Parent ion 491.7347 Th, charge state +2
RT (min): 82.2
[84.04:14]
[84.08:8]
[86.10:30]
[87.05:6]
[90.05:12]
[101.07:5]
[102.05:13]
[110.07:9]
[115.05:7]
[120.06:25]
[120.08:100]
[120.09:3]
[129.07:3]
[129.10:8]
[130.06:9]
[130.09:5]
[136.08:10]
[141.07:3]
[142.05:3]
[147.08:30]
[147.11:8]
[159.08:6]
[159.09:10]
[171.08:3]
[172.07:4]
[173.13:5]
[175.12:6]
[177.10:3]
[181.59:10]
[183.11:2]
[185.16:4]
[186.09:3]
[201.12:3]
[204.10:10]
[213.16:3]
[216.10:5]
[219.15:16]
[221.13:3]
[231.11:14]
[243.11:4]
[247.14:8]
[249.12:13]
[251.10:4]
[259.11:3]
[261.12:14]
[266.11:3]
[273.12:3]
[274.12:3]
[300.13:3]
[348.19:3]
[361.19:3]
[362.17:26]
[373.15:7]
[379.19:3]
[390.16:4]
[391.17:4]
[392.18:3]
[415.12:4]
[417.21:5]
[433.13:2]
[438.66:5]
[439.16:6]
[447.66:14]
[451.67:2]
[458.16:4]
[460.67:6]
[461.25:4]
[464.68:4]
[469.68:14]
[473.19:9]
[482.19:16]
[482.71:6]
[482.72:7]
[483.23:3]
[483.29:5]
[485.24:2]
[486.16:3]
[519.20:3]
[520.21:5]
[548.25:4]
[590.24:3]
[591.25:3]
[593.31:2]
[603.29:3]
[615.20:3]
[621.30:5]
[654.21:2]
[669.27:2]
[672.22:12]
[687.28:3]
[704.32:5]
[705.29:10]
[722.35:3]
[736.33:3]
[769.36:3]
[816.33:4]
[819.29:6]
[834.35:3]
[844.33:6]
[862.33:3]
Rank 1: VFTSWTGGGA 0.99
Chemical formula: C45H63N11O14
Precursor mass error: -0.8 ppm
Intensity explained: 36%
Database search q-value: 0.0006
Protein's organism: Achromobacter lyticus
Observed mass: 981.455 Da
Peptide ends: one end was not made by the enzyme
Fragment ions: 90.05 (y1); 120.08 (immonium F); 129.07 (y2-H2O); 147.08 (y2); 159.09 (immonium W); 172.07 (GGG internal); 204.10 (y3); 216.10 (TGG internal); 219.15 (a2); 243.11 (y4-H2O); 247.14 (b2); 261.12 (y4); 273.12 (TGGG internal); 348.19 (b3); 362.17 (y5); 417.21 (b4-H2O); 548.25 (y6); 593.31 (a5); 603.29 (b5-H2O); 621.30 (b5); 722.35 (b6); 736.33 (y8)

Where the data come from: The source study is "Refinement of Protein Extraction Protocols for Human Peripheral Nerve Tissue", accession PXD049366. In terms of species, the sample is from Homo sapiens. Recorded for this sample: material: sural nerve tissue, fresh frozen; extract: RIPA buffer then 8 M urea, Bullet Blender; dose: 4700 µg tissue. Proteolysis was carried out with trypsin. The instrument was Orbitrap Eclipse, and the fragmentation method was HCD.